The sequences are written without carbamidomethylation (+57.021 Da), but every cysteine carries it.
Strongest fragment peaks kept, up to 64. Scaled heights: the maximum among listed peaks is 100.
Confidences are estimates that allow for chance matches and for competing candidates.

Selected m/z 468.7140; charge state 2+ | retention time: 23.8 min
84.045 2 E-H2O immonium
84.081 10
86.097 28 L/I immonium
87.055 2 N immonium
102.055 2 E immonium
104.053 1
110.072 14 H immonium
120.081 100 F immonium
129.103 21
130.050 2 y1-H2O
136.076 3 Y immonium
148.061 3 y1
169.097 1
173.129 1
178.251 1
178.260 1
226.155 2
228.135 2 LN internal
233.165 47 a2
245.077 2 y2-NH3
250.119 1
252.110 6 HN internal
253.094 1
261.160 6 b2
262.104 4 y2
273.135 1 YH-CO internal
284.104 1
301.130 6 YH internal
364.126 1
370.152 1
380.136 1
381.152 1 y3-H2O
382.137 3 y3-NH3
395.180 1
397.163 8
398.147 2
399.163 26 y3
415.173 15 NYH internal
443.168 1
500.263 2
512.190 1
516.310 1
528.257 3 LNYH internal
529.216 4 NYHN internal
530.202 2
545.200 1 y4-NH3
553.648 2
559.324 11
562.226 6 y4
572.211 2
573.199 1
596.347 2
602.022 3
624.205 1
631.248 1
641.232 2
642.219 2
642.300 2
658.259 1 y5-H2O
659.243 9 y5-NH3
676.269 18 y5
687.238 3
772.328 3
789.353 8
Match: FLNYHNE
Est. probability: 99%
PTMs: none
Monoisotopic mass: 935.4137 Da
Precursor error: -0.3 ppm
Share of listed intensity explained: 75%
Bond coverage: 5 of 6
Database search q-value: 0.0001
Protein match: N-acylneuraminate cytidylyltransferase (CMAS, Q8NFW8)
Species: Homo sapiens

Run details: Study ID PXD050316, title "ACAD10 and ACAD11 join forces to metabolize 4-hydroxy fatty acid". Sample from Homo sapiens. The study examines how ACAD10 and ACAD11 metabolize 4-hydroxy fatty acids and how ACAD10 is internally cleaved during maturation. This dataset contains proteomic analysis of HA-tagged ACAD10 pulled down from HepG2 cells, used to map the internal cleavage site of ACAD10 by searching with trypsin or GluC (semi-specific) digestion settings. Recorded for this sample: material: cell lysate affinity pull-down; extract: anti-HA pull-down. The digesting enzyme was Glu-C. MS2 spectra: HCD, acquired on Orbitrap Fusion Lumos.